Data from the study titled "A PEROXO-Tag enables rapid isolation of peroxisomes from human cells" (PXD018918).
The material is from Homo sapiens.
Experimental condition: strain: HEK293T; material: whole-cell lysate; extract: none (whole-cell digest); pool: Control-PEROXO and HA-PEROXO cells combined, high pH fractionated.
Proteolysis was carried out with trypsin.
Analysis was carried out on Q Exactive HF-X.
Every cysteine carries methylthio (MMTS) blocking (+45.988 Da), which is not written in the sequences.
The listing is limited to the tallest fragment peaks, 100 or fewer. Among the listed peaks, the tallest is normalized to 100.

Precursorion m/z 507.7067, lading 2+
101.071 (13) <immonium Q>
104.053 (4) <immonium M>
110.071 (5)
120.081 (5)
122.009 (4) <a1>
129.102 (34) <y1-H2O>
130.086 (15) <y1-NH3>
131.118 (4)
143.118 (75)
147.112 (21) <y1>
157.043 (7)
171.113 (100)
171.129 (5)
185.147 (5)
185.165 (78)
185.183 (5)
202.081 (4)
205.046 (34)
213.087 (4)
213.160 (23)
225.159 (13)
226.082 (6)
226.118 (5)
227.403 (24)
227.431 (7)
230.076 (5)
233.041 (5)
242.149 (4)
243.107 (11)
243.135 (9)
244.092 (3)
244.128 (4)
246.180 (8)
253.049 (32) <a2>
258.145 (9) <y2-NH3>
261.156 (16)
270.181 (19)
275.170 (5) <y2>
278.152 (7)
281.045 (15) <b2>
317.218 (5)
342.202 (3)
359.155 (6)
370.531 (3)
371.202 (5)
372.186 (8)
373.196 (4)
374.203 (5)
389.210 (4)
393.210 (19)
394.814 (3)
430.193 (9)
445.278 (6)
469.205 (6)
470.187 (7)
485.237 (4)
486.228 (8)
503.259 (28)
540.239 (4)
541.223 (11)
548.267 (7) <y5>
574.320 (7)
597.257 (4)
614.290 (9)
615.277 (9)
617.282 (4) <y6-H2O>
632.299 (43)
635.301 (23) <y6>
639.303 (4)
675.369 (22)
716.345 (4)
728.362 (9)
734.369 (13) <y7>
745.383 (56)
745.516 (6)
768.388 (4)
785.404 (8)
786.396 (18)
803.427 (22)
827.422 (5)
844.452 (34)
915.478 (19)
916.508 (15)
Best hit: CMVSGSEQK
Match probability: 0.90
Modifications: only the fixed ones | Error: +0.8 ppm | Backbone bonds with an ion: 5 of 8 | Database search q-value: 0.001 | Protein: Cap-specific mRNA (nucleoside-2'-O-)-methyltransferase 1 (CMTR1, Q8N1G2) | Position in protein: 593-601 | Organism: Homo sapiens | Observed mass: 1013.399 Da